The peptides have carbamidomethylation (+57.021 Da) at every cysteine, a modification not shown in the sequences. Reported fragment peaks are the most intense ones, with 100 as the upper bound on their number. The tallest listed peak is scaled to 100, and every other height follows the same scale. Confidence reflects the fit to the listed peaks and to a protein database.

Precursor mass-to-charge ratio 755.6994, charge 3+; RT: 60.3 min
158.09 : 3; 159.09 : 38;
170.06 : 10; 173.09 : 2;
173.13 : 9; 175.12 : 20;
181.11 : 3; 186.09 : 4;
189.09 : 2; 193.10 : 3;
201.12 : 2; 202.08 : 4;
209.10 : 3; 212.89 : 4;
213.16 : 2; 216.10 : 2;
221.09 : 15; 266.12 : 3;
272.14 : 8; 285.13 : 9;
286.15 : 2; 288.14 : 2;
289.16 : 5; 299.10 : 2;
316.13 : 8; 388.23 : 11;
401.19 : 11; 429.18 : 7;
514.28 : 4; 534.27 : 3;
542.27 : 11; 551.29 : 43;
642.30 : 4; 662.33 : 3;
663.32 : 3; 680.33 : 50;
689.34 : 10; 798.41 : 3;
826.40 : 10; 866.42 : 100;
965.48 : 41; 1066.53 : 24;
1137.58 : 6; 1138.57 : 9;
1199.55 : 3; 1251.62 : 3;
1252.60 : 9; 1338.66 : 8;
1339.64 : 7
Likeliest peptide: YGAHLFHTSNATVWEYVNR [0.99]
Mass error: +0.0 ppm; Share of listed intensity explained: 89%; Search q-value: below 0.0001; Order taken from the database: Y1-G2, A3-H4, T8-S9
Fragment ions: 175.12 [y1]; 289.16 [y2]; 388.23 [y3]; 551.29 [y4]; 680.33 [y5]; 866.42 [y6]; 965.48 [y7]; 1066.53 [y8]; 1137.58 [y9]; 1251.62 [y10]; 221.09 [b2]; 429.18 [b4]; 542.27 [b5]; 689.34 [b6]; 826.40 [b7]; 1199.55 [b11]; 158.09 [y1-NH3]; 272.14 [y2-NH3]; 534.27 [y4-NH3]; 662.33 [y5-H2O]; 193.10 [a2]; 401.19 [a4]; 514.28 [a5]; 173.09 [internal AT]; 173.13 [internal TV-CO]; 181.11 [internal AH-CO]; 186.09 [internal NA]; 189.09 [internal TS]; 201.12 [internal TV]; 202.08 [internal SN]; 209.10 [internal AH]; 266.12 [internal GAH]; 285.13 [internal FH]; 286.15 [internal VW]; 288.14 [internal WE-CO]; 316.13 [internal WE]; 159.09 [W immonium]

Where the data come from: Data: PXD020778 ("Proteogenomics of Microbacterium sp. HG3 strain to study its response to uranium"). The specimen is from Microbacterium sp. Recorded for this sample: strain: HG3. Digestion was done with trypsin. MS/MS acquired on Q Exactive HF.